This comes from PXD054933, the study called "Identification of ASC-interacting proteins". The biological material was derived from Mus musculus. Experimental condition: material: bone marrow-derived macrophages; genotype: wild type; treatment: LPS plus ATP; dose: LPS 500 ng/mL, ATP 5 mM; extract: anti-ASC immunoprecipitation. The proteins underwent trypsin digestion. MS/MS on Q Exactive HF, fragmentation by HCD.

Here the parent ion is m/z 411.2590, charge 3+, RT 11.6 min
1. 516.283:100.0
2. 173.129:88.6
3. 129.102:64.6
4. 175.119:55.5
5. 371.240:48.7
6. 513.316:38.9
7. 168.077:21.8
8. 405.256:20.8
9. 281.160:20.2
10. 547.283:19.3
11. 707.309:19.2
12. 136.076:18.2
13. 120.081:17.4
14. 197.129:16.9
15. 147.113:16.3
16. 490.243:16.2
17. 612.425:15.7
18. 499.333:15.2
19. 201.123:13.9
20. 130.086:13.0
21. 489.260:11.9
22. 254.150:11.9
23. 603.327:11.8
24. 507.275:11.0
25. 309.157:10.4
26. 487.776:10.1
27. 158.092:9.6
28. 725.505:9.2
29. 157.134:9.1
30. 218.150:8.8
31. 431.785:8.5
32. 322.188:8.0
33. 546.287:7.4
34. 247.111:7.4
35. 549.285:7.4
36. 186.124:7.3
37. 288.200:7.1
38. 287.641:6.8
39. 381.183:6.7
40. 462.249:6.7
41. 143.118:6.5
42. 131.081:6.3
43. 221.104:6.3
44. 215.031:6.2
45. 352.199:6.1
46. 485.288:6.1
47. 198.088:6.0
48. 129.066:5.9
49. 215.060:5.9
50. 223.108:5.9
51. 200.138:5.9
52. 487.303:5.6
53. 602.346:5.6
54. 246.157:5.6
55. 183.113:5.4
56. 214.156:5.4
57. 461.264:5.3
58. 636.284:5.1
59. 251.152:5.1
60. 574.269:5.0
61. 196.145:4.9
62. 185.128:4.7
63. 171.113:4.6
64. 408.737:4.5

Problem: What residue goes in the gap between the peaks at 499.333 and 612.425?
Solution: Taking the difference yields 113.092, in agreement with leucine or isoleucine (L/I), residue mass 113.084.

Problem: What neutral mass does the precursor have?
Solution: Neutral mass = 3 × (m/z − 1.00728) = 1230.755 Da.

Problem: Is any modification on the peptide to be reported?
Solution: None.

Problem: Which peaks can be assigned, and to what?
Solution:
175.119  y(1) +R
371.240  y(3) +PV
186.124  y(3)^2
499.333  y(4) +K
612.425  y(5) +L
725.505  y(6) +L
431.785  y(7)^2 +H
158.092  y(1)-NH3
487.303  y(8)-NH3^2
352.199  b(3)-H2O
489.260  b(4)-H2O
490.243  b(4)-NH3
602.346  b(5)-H2O
603.327  b(5)-NH3
214.156  a(2)
405.256  parent-H2O^3

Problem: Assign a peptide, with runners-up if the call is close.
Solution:
  QLQHLLKPVR (prob. 99%)

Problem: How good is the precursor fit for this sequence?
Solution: Computed m/z 411.2593, giving -0.7 ppm error.

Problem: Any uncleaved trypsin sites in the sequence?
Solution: Count: 0.

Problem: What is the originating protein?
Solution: Inositol 1,4,5-trisphosphate-gated calcium channel ITPR3 (Itpr3, P70227), residues 2065 to 2074.

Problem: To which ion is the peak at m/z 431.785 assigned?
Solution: The signal at m/z 431.785 corresponds to y(7)^2, namely the last 7 residues (HLLKPVR), charge 2+.